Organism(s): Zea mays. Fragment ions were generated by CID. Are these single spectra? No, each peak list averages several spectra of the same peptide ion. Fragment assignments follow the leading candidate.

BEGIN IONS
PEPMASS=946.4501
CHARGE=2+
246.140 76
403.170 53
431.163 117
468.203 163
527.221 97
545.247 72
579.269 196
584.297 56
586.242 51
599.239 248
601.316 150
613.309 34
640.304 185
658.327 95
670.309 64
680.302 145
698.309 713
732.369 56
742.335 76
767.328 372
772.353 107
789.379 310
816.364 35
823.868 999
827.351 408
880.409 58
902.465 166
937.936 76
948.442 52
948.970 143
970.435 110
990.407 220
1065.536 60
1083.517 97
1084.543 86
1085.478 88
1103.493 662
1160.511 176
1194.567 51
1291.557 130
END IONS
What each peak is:
- y2, 246.140
- y5, 601.316
- y6, 732.369
- y7, 789.379
- y8, 902.465
- y9, 1065.536
- y10, 1194.567
- b5, 468.203
- b6, 599.239
- b7, 698.309
- b8, 827.351
- b9, 990.407
- b10, 1103.493
- b11, 1160.511
- b12, 1291.557
- y5-17, 584.297
- y7-17, 772.353
- b7-18, 680.302
- b10-18, 1085.478
- a7, 670.309
- precursor-17^2, 937.936
- internal-GMQN, 431.163
- internal-PEMVE, 586.242
Candidate: GPSPEMVEYIGMQNLIN
Certainty: firm
Mods: none | Formula: C82H130N20O27S2 | Calculated monoisotopic mass: 1890.8856 Da